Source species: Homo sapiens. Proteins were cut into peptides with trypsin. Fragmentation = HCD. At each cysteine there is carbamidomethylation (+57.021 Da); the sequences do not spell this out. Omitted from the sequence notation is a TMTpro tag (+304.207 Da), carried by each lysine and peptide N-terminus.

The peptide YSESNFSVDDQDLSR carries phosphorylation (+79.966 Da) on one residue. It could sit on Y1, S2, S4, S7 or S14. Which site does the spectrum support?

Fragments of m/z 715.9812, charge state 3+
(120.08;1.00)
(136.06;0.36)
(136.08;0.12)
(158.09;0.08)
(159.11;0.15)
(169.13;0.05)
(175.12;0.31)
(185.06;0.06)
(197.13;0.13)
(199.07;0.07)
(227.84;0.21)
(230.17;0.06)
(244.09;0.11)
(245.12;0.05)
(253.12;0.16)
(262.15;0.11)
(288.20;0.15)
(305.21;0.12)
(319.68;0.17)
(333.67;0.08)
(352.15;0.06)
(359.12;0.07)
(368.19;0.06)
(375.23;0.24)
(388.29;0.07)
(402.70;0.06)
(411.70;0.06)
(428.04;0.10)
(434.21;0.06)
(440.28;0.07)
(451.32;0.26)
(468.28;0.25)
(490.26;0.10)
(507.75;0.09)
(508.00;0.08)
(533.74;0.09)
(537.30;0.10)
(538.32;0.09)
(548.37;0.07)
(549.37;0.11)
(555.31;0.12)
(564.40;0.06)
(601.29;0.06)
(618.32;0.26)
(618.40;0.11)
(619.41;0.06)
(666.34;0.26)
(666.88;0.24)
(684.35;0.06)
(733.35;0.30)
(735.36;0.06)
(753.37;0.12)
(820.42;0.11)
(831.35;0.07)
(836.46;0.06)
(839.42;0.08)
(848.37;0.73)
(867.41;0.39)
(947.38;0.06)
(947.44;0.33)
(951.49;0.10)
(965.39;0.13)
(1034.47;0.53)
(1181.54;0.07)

Supporting ion data: b2 at 555.31 and b3 at 684.35. Fit: S4, not S2. The ions b1 at 468.28, b2 at 555.31 and b3 at 684.35 fit S4 and not Y1. The assignment to S4 agrees with b5 at 965.39, y9 at 1034.47 and y10 at 1181.54, while the assignment to S7 does not. So it is S4: YSES[+79.9663]NFSVDDQDLSR.

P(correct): 90%
Other possibilities: YS[+79.9663]ESNFSVDDQDLSR - 10%
Peak identities, taking the likeliest candidate: 120.08: imm(F) | 136.08: imm(Y) | 158.09: y1-NH3 | 175.12: y1 | 244.09: internal-DQ | 245.12: y2-NH3 | 262.15: y2 | 305.21: cleaved tag | 359.12: internal-DDQ | 375.23: y3 | 440.28: a1 | 468.28: b1 | 490.26: y4 | 537.30: b2-H2O | 555.31: b2 | 601.29: y5-NH3 | 618.32: y5 | 666.34: b3-H2O | 684.35: b3 | 733.35: y6 | 753.37: b4-H3PO4 | 831.35: y7-NH3 | 848.37: y7 | 867.41: b5-H3PO4 | 947.38: b5-H2O | 947.44: y8 | 965.39: b5 | 1034.47: y9 | 1181.54: y10